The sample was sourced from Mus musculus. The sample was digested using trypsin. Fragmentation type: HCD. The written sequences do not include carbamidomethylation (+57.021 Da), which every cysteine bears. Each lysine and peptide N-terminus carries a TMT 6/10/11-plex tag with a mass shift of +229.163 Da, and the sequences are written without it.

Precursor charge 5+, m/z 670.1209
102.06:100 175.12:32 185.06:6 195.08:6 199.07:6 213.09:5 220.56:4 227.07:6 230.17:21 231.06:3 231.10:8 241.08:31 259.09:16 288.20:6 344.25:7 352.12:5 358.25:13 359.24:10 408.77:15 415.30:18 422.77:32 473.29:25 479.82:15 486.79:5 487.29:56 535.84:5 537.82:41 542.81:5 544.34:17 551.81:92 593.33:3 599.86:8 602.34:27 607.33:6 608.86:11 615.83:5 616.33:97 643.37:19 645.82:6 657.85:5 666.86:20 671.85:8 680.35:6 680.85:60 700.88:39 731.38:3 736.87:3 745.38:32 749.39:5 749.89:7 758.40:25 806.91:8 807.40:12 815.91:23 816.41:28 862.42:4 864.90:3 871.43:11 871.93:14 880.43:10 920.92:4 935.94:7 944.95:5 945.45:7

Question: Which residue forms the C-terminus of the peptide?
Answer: Arginine (R).

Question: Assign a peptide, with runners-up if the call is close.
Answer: KGAEEEEEEEDDDS[Phospho]EEEIKAIR, 99%

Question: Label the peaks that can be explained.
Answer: 102.06 immonium E | 616.33 b7(2+) | 551.81 b6(2+) | 680.85 b8(2+) | 487.29 b5(2+) | 700.88 y10-H3PO4(2+) | 175.12 y1 | 422.77 b4(2+) | 745.38 b9(2+) | 241.08 int(EE-H2O) | 816.41 y12-H3PO4(2+)+i | 758.40 y11-H3PO4(2+) | 815.91 y12-H3PO4(2+) | 230.17 tag ion | 643.37 y9-H3PO4(2+) | 415.30 y5(2+) | 544.34 y7(2+) | 259.09 int(EE) | 479.82 y6(2+) | 358.25 b3(2+) | 608.86 y8(2+) | 880.43 y13-H3PO4(2+) | 359.24 y3 | 671.85 b8-H2O(2+) | 231.10 int(EE-CO) | 599.86 y8-H2O(2+) | 945.45 y14-H3PO4(2+)+i | 288.20 y2 | 607.33 b7-H2O(2+) | 542.81 b6-H2O(2+) | 944.95 y14-H3PO4(2+) | 736.87 b9-NH3(2+) | 864.90 y12(2+) | 231.06 int(DD)

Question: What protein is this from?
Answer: Dematin (Dmtn, Q9WV69), residues 213 to 234.

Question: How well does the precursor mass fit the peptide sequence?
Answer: We calculate m/z 670.1191, so the error is +2.6 ppm.